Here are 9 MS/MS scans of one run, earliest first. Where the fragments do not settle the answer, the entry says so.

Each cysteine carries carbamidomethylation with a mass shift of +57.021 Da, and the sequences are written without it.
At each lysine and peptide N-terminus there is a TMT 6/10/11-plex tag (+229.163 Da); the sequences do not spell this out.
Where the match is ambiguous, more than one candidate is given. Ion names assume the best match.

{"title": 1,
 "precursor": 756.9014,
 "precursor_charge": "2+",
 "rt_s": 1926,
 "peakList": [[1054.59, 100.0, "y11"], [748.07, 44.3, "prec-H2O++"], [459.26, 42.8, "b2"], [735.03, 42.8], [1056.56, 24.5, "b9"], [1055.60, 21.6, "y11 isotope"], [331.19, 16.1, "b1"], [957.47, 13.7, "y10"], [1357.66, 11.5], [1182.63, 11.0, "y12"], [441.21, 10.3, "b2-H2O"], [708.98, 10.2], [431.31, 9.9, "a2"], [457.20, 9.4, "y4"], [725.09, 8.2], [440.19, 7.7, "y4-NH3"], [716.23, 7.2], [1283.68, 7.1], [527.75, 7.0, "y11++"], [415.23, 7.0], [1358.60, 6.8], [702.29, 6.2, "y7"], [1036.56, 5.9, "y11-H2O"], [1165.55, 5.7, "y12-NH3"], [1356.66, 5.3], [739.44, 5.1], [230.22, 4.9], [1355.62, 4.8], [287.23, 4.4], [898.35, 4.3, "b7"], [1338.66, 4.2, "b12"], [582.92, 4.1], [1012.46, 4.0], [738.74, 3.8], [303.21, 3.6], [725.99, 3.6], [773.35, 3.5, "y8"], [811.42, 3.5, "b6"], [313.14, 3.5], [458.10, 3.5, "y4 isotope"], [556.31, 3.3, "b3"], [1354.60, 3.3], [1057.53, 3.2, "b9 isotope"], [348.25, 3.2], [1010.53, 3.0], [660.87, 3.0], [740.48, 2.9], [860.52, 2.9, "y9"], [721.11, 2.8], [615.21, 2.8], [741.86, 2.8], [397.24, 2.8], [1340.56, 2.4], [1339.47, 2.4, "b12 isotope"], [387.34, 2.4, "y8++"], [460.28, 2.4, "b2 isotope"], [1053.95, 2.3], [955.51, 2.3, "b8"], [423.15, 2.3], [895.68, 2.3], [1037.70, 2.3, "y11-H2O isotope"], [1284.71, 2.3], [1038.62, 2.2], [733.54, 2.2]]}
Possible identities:
1. TQPPSASGTPGQR | 99%
Formula: C60[13C]4H106N19[15N]O22
Monoisotopic mass: 1511.7895 Da
Residues the ladder does not order: P10-Q12

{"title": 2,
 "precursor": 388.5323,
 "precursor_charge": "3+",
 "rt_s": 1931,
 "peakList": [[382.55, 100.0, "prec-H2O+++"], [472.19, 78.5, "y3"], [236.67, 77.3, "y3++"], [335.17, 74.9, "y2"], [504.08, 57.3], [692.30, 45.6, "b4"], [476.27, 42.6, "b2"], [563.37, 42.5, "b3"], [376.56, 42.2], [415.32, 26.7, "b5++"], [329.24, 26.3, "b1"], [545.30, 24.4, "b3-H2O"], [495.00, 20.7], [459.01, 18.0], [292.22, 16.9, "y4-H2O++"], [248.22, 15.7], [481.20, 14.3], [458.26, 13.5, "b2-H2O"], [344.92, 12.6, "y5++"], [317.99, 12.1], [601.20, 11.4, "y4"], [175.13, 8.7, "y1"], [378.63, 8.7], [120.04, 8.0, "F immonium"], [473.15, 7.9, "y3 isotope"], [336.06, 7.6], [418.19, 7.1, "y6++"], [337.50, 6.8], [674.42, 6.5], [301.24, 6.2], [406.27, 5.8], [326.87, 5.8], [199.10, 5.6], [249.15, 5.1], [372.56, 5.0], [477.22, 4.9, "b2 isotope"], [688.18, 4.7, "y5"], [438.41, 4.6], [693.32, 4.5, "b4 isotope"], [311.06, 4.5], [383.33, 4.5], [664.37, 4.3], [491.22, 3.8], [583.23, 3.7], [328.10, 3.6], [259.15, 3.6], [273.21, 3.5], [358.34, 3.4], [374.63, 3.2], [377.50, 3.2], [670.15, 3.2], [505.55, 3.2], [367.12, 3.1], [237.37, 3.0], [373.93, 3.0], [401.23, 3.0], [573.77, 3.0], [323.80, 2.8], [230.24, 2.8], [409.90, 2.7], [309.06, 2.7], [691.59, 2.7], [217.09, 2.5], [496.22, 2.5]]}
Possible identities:
1. VFSEHCR | 99%
Formula: C47[13C]4H79N14[15N]O14S
Monoisotopic mass: 1162.5756 Da
Organism: Homo sapiens
Residues the ladder does not order: none

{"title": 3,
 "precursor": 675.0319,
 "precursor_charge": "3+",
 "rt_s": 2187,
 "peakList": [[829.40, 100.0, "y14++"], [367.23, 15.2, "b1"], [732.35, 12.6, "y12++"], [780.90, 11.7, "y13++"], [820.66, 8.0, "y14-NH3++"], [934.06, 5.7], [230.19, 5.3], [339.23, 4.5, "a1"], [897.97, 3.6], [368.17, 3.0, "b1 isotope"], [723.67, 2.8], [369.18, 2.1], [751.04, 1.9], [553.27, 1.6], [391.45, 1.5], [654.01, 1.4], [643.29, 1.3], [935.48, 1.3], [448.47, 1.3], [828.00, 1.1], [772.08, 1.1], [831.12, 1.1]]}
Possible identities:
1. HPPPPPFQN[+0.9840]QQRPPR | 55%
2. HPPPPPFQ[+0.9840]NQQRPPR | 15%
3. HPPPPPFQNQQ[+0.9840]RPPR | 10%
4. HPPPPPFQNQ[+0.9840]QRPPR | 10%
Too few site-determining ions to place the modification firmly.
Organism: Homo sapiens

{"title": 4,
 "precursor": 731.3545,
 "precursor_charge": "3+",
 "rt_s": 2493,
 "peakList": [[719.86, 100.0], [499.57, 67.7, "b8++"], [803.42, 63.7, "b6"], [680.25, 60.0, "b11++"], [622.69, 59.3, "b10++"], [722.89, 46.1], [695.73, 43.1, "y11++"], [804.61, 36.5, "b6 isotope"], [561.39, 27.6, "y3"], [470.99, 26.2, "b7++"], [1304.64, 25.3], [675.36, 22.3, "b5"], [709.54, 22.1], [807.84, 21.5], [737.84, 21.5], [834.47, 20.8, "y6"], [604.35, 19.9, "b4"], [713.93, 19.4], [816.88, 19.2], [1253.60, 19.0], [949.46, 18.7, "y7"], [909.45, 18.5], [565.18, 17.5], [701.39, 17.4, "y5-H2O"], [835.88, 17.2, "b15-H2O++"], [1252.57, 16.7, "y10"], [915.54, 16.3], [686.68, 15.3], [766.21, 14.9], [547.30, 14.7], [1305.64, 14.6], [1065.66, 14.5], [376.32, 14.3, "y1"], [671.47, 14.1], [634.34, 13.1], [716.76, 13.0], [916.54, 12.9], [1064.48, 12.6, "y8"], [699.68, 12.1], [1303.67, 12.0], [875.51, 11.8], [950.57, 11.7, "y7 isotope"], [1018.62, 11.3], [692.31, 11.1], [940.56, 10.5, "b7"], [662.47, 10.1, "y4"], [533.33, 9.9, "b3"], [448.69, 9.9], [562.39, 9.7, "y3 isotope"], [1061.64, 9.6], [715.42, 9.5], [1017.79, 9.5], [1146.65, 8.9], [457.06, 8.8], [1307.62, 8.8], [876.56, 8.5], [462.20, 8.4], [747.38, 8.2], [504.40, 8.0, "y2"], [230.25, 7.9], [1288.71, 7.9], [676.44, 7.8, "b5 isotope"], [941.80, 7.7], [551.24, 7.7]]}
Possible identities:
1. TAMAAQHGMDDDGTGQK | 99%
Formula: C83[13C]8H148N24[15N]2O32S2
Monoisotopic mass: 2191.0403 Da
Organism: Homo sapiens
Residues the ladder does not order: T1-M3, D12-G13

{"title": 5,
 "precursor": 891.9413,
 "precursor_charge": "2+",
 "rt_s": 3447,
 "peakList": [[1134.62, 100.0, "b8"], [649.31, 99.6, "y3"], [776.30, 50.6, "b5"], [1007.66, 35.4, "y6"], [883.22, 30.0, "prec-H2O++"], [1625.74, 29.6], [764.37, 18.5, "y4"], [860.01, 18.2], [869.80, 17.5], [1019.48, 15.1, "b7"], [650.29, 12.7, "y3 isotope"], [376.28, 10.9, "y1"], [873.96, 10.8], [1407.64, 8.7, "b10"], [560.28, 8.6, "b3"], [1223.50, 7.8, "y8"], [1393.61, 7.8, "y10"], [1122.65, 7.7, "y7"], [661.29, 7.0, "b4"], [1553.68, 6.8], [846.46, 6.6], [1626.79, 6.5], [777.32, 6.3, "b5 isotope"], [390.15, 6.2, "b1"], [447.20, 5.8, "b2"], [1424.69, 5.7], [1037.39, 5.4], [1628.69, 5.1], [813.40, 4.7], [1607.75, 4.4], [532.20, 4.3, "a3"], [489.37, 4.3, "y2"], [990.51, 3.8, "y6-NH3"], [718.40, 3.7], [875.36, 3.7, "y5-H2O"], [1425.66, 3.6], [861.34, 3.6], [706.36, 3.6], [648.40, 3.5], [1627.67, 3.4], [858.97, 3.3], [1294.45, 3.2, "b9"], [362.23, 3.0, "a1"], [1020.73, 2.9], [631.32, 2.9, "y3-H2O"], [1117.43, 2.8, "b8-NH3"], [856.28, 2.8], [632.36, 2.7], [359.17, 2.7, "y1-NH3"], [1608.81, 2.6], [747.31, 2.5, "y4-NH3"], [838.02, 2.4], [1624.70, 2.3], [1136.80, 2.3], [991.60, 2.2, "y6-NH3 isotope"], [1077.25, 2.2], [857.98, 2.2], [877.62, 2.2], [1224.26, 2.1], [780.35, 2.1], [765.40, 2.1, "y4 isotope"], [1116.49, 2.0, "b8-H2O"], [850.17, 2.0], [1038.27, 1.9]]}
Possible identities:
1. CGLTDNEN[+0.9840]CLK | 99%
Formula: C67[13C]8H125N17[15N]2O26S2
Monoisotopic mass: 1781.8694 Da
Organism: Homo sapiens
Residues the ladder does not order: N6-E7

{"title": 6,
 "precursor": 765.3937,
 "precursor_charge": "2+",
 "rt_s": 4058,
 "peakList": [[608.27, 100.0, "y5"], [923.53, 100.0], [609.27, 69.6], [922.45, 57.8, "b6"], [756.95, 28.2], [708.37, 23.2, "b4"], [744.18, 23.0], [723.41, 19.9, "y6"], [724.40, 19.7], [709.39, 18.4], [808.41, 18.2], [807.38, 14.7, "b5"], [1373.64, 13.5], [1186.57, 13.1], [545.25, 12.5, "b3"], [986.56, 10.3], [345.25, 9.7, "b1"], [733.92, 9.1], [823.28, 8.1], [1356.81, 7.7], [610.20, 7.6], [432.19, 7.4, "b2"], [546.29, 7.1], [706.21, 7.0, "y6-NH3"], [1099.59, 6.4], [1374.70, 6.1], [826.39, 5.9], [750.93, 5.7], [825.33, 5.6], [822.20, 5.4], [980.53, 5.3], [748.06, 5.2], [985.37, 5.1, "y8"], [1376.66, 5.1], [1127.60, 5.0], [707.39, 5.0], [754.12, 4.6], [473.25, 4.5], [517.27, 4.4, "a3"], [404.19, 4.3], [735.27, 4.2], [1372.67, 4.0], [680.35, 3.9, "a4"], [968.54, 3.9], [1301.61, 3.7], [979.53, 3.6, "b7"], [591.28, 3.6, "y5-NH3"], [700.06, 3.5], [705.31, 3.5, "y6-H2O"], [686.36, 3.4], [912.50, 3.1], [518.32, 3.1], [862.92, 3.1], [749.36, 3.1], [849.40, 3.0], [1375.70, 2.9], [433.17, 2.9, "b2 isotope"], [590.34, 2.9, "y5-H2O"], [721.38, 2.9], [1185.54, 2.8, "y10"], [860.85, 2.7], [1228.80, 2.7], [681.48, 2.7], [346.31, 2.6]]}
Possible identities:
1. DSLYVN[+0.9840]GFTQR | 99%
Formula: C65[13C]4H105N16[15N]O22
Monoisotopic mass: 1528.7725 Da
Organism: Homo sapiens
Residues the ladder does not order: F8-R11

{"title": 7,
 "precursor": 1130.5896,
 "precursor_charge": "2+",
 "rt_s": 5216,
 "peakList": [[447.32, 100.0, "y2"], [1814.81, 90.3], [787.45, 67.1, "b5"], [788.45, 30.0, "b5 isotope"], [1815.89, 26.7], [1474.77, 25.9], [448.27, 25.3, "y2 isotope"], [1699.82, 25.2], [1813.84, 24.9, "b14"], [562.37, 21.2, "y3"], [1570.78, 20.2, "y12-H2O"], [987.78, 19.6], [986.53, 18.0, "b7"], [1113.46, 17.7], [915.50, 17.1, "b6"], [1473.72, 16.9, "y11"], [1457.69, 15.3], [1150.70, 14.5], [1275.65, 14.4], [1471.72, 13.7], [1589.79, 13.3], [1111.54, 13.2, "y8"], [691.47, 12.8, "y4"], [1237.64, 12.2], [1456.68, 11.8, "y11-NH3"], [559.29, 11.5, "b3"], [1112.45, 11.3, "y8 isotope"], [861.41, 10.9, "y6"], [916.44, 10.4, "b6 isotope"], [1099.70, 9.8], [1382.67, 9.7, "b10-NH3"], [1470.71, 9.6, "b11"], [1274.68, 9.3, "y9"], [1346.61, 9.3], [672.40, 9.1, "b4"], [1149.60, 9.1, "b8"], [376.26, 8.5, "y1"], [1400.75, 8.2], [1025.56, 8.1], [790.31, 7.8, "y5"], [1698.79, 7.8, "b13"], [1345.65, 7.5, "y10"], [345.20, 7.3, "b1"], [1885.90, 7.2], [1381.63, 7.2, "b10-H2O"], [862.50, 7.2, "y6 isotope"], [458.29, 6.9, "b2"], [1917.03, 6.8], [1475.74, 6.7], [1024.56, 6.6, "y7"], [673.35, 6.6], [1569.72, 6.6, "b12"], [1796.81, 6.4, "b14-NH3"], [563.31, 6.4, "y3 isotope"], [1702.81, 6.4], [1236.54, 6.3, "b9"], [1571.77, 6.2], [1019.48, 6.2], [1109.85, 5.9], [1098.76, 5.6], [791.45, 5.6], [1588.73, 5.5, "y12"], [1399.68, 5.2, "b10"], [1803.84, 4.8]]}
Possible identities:
1. DLTLDQAYSYAVEN[+0.9840]AK | 99%
Formula: C95[13C]8H160N20[15N]2O34
Monoisotopic mass: 2259.1676 Da
Organism: Homo sapiens
Residues the ladder does not order: none

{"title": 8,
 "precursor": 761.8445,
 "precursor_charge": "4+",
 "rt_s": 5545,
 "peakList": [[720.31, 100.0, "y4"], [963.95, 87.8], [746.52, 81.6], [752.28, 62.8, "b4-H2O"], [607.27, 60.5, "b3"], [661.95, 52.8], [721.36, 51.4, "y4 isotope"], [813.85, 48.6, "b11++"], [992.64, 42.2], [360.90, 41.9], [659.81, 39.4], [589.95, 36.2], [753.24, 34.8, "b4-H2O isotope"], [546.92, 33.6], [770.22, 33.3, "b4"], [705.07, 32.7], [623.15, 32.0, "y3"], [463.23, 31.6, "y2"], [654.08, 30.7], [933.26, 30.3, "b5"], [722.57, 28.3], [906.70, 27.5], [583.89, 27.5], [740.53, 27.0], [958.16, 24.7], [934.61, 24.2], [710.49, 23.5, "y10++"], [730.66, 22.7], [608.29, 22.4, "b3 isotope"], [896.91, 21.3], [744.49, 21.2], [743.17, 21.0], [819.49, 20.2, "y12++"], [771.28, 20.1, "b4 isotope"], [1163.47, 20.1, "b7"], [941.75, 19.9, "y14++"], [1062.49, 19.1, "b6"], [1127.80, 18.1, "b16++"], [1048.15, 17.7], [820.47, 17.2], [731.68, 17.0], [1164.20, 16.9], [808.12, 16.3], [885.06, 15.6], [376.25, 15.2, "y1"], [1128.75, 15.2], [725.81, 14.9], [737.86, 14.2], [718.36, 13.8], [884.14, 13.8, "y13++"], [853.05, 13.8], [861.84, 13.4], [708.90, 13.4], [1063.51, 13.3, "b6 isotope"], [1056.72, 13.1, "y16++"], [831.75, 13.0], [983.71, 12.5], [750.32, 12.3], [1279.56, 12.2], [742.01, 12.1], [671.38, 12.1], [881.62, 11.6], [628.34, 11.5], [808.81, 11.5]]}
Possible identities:
1. VYDYYETDEFAIAEYNAPCSK with a calcium ion in place of two protons (+37.947 Da) (unlocalised) | 90%
Organism: Homo sapiens

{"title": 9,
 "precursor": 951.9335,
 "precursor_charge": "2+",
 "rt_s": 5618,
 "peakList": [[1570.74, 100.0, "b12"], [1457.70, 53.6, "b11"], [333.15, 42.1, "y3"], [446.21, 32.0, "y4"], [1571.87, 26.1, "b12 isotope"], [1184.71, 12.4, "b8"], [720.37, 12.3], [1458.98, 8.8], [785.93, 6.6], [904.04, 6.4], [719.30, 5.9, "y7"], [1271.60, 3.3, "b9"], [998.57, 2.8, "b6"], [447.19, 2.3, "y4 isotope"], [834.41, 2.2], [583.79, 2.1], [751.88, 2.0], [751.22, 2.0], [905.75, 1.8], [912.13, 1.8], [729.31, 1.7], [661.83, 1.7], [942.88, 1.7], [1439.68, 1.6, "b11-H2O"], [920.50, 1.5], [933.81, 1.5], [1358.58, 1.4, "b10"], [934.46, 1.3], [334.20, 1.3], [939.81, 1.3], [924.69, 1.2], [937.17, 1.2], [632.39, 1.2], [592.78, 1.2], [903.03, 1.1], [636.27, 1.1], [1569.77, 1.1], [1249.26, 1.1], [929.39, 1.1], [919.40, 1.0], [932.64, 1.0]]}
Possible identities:
1. DLCGCYSVSSVLPGC | 90%
Formula: C76[13C]4H128N19[15N]O27S3
Monoisotopic mass: 1901.8524 Da
Residues the ladder does not order: D1-Y6, S7-V8, P13-C15

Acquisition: The sample was obtained from Homo sapiens. The sample: material: bronchoalveolar lavage fluid supernatant; mixed groups: active TB pretreatment and end of treatment in one TMT set; extract: albumin and IgG depleted, C18 StageTip fractionated peptides; fraction: fraction 3. Peptides were generated by digestion with trypsin. Fragment spectra were generated by CID and measured on Orbitrap Fusion Lumos. Fragment masses are of low resolution, good to about 0.5 m/z.